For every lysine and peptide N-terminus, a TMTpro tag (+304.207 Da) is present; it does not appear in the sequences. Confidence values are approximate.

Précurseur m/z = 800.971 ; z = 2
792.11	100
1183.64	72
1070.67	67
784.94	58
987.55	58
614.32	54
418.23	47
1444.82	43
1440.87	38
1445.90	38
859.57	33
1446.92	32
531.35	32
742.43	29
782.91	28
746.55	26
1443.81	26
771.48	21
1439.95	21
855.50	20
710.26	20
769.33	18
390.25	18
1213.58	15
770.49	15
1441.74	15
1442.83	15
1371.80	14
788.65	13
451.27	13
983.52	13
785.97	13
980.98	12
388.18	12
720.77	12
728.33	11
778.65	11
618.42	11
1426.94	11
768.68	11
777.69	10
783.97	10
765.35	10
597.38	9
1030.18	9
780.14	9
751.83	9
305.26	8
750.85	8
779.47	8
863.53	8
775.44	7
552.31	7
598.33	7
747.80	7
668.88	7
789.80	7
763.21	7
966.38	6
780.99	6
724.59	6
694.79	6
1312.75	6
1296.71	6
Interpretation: LISQIQPEVNR
How sure: confident
Could also be: none
Elemental formula: C64[13C]7H122N18[15N]2O21 | Monoisotopic mass: 1599.9269 Da | Matched intensity: 50% | Cleavages seen: 9 of 10 | Protein match: Lymphocyte-specific helicase (Hells, Q60848) | Protein's organism: Mus musculus | Order not fixed by the main ion series: P7-E8
Peak identities:
792.11	100 precursor-H2O^2
1183.64	72 y10
1070.67	67 y9
784.94	58 ?
987.55	58 b6
614.32	54 y5
418.23	47 b1
1444.82	43 ?
1440.87	38 ?
1445.90	38 ?
859.57	33 b5
1446.92	32 ?
531.35	32 b2
742.43	29 y6
782.91	28 ?
746.55	26 b4
1443.81	26 ?
771.48	21 ?
1439.95	21 ?
855.50	20 y7
710.26	20 ?
769.33	18 ?
390.25	18 a1
1213.58	15 b8
770.49	15 ?
1441.74	15 ?
1442.83	15 ?
1371.80	14 ?
788.65	13 ?
451.27	13 ?
983.52	13 y8
785.97	13 ?
980.98	12 ?
388.18	12 y3
720.77	12 ?
728.33	11 b4-H2O
778.65	11 ?
618.42	11 b3
1426.94	11 b10
768.68	11 ?
777.69	10 ?
783.97	10 ?
765.35	10 ?
597.38	9 y5-NH3
1030.18	9 ?
780.14	9 ?
751.83	9 ?
305.26	8 ?
750.85	8 ?
779.47	8 ?
863.53	8 ?
775.44	7 ?
552.31	7 ?
598.33	7 ?
747.80	7 ?
668.88	7 ?
789.80	7 ?
763.21	7 ?
966.38	6 y8-NH3
780.99	6 ?
724.59	6 ?
694.79	6 ?
1312.75	6 b9
1296.71	6 ?

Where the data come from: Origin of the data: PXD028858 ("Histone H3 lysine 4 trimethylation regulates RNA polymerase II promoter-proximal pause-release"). This sample is of Mus musculus origin. The sample: strain: E14 embryonic stem cells, DPY30-mAID; material: cells; extract: immunoprecipitate; mixed conditions: vehicle (DMSO) 0 h and auxin 8 h; anti-RNA polymerase II and IgG control pull-downs. Proteolytic enzyme: trypsin. Fragmentation was carried out by CID, with Orbitrap Fusion Lumos as the instrument. Low-resolution MS/MS; allow 0.5 m/z on fragment masses.